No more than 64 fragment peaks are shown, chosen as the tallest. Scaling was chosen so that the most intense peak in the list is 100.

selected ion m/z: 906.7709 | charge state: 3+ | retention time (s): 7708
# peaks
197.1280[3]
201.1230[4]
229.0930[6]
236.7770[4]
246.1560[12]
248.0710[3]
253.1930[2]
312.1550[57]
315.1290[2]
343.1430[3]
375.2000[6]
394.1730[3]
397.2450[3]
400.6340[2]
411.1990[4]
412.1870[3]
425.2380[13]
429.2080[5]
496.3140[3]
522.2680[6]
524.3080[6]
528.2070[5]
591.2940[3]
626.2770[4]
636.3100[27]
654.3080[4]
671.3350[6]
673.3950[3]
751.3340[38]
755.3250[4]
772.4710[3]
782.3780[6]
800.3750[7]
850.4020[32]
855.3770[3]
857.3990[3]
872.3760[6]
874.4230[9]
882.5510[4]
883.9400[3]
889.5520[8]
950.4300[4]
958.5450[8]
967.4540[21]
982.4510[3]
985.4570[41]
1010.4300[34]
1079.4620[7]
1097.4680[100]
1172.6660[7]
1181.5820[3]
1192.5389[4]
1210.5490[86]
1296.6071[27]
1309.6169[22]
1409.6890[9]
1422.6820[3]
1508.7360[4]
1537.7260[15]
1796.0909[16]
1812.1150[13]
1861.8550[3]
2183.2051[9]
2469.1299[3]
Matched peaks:
ion	m/z
y9	1097.4680
y10	1210.5490
PVD internal	312.1550
b10	985.4570
y6	751.3340
y8	1010.4300
y7	850.4020
b13	1296.6071
y5	636.3100
y11	1309.6169
b10-H2O	967.4540
y13	1537.7260
PVDL internal	425.2380
y2	246.1560
b14	1409.6890
y9-H2O	1079.4620
b8	800.3750
NGG internal	229.0930
PVDLV internal	524.3080
b7	671.3350
y4	522.2680
y3	375.2000
b5	429.2080
b2	201.1230
y10-H2O	1192.5389
b7-NH3	654.3080
b5-H2O	411.1990
PV internal	197.1280
b12	1181.5820
SC(+57.02) internal	248.0710
b5-NH3	412.1870
b9	857.3990
EGQ internal	315.1290
Interpretation: ISNGGLEEGQPVDLVLSC(+57.02)VDNFEAR
Reliability: about even
Next best: LSNGGLEEGQPVDLVLSC(+57.02)VDNFEAR (about even)
These differ only by I and L, which have the same mass.
Precursor neutral mass: 2717.291 Da

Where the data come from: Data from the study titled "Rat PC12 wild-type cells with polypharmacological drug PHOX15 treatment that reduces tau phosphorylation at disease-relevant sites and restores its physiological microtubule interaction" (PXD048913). Organism of origin: Rattus norvegicus. Proteolysis: trypsin. Tandem mass spectra were obtained on Q Exactive.